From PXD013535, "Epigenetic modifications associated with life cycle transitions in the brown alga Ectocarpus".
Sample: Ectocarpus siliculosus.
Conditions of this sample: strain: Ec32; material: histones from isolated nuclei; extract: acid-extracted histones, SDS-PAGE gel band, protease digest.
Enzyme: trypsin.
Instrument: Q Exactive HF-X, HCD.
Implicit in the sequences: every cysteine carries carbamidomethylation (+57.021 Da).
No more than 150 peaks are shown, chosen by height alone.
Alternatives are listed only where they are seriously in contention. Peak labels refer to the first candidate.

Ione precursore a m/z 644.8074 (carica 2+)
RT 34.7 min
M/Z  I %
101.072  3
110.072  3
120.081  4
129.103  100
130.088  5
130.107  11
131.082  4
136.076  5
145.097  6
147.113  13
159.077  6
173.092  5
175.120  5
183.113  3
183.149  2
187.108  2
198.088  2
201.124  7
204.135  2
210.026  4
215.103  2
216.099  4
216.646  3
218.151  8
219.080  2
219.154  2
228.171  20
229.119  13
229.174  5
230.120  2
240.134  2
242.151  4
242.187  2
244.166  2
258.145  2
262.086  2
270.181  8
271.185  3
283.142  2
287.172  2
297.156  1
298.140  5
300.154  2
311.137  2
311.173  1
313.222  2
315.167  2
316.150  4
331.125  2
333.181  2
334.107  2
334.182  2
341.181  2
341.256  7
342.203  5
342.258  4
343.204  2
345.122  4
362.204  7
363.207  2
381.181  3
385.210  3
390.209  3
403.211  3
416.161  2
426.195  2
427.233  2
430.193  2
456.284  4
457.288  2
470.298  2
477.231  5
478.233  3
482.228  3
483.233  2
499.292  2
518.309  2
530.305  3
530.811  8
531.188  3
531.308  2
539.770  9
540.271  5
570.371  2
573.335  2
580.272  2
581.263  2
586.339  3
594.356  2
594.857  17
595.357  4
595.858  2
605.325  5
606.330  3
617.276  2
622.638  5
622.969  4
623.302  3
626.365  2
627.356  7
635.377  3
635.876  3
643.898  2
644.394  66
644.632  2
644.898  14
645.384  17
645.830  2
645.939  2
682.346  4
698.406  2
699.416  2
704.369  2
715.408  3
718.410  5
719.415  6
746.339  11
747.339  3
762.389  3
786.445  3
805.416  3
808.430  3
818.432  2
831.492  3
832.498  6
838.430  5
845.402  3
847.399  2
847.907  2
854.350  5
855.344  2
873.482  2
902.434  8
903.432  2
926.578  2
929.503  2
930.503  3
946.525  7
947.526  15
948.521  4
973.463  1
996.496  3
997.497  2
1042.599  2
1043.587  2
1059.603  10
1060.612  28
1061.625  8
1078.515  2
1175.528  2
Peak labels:
y1-H2O 129.103
b2 229.119
y1 147.113
y1-H2O iso1 130.107
y6 746.339
y8 902.434
a2 201.124
y8-CH4SO 838.430
y1-NH3 130.088
Imm-Y 136.076
b3-H2O 298.140
b3 316.150
y6 iso1 747.339
y3 381.181
y4 482.228
y10-CH4SO 996.496
y7 845.402
y8 iso1 903.432
y4 iso1 483.233
y10-CH4SO iso1 997.497
y11 1175.528
b2 iso1 230.120
b5-H2O 426.195
y9 973.463
Matches: {"LDSAGVTYTM[Oxidation]SK": "90%"}
Elemental formula: C54H89N13O21S
Monoisotopic mass: 1287.6017 Da
Precursor error: -1.1 ppm
Intensity explained: 27%
Backbone bonds with an ion: 9 of 11
Source protein: Lactoylglutathione lyase family protein / glyoxalase I family protein (lactoylglutathio, D7FNR9)
Observed mass: 1287.600 Da
Order taken from the database: T7-Y8, M10-S11
Probably co-isolated: VKIDILKDSQK (2+), giving b2 228.171, b3 341.256, y3 362.204, b4 456.284, y4 477.231, y5 605.325, y6 718.410, y7 831.492, y8 946.525, y9 1059.603